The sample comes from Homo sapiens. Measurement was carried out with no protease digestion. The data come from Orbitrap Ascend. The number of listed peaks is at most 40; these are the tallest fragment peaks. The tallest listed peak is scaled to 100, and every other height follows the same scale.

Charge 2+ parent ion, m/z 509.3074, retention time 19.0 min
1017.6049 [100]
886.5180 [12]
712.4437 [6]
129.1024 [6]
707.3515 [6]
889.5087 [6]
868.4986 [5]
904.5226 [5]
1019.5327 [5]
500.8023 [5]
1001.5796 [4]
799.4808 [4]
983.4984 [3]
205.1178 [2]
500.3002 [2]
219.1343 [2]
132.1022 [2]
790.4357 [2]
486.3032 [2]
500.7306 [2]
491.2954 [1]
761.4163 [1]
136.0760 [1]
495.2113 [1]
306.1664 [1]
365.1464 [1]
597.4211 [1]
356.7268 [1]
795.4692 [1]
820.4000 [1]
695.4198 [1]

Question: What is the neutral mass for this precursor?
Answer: 1016.600 Da, i.e. (m/z − 1.00728) × 2.

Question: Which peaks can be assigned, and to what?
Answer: 1017.60 is precursor | 886.52 is b8 | 712.44 is b6 | 889.51 is y8 | 868.50 is b8-H2O | 799.48 is b7 | 500.30 is precursor-H2O^2+ | 219.13 is y2 | 132.10 is y1 | 761.42 is y7 | 306.17 is y3 | 597.42 is b5 | 356.73 is b6^2+ | 695.42 is b6-NH3

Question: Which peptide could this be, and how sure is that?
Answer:
- KKRLADSSL [near certain, 99%]

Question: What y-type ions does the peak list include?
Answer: y1, y2, y3, y7 and y8.

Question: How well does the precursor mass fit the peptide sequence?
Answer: The computed m/z is 509.3062; the error is therefore +2.4 ppm.

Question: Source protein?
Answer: Mastermind-like protein 1 (MAML1, Q92585), residues 188 to 196.